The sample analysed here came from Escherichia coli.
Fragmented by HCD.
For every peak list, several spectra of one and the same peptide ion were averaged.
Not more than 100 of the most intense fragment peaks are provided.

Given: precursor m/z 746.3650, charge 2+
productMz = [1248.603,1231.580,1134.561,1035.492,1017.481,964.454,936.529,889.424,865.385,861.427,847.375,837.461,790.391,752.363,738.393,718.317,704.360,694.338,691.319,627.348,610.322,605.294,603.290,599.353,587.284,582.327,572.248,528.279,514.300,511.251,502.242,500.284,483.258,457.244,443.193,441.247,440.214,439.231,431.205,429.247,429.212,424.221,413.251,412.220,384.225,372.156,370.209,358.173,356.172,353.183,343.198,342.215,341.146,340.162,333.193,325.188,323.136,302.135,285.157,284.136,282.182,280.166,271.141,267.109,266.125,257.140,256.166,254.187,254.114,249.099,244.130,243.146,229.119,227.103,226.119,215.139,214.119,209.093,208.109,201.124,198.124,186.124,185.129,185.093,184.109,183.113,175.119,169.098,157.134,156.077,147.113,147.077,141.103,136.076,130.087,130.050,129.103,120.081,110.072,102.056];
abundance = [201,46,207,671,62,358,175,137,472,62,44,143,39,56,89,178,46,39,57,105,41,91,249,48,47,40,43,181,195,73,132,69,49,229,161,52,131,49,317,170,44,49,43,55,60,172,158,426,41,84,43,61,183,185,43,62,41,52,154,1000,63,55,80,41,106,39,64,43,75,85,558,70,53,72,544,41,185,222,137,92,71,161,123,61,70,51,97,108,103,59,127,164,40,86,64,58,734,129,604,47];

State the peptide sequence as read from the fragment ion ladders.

The precursor ion at m/z 746.3650 carries charge 2+, so its neutral mass is 1490.715 Da.

Beginning at water plus a proton (19.018), read the y ions from the C-terminus:
y1 147.077: +128.059 = Q
y2 284.136: +137.059 = H
y3 431.205: +147.069 = F
y4 502.242: +71.037 = A
y5 603.290: +101.048 = T
y6 718.317: +115.027 = D
y7 865.385: +147.068 = F
y8 964.454: +99.069 = V
y9 1035.492: +71.038 = A
y10 1134.561: +99.069 = V
y11 1248.603: +114.042 = N
From the last y ion up to MH+: 243.12 = a mass that would fit D + K, or G + W, or R + S

The b ladder begins at 1.007 (a proton) and is read from the N-terminus:
b2 244.130: +243.123 = a mass that would fit D + K, or R + S
b3 358.173: +114.043 = N
b4 457.244: +99.071 = V
b5 528.279: +71.035 = A
b6 627.348: +99.069 = V

What the steps support is <243.123>NVAVFDTAFHQ; they leave the rest open.

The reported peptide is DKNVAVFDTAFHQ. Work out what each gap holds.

The gap of 243.123 is DK, calculated 243.122.
Peptide mass: 1490.715 Da (calculated).

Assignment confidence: 0.99
Fragment annotation: 110.072 immonium H; 120.081 immonium F; 130.050 y1-NH3; 147.077 y1; 186.124 int NV-CO; 214.119 int NV; 226.119 b2-H2O; 227.103 b2-NH3; 243.146 int KN; 244.130 b2; 266.125 y2-H2O; 267.109 y2-NH3; 284.136 y2; 285.157 int NVA; 340.162 b3-H2O; 341.146 b3-NH3; 342.215 int KNV; 356.172 int AFH; 358.173 b3; 384.225 int NVAV; 413.251 int KNVA; 429.247 a4; 431.205 y3; 439.231 b4-H2O; 440.214 b4-NH3; 457.244 b4; 500.284 a5; 502.242 y4; 511.251 b5-NH3; 528.279 b5; 599.353 a6; 603.290 y5; 610.322 b6-NH3; 627.348 b6; 718.317 y6; 847.375 y7-H2O; 865.385 y7; 964.454 y8; 1017.481 y9-H2O; 1035.492 y9; 1134.561 y10; 1231.580 y11-NH3; 1248.603 y11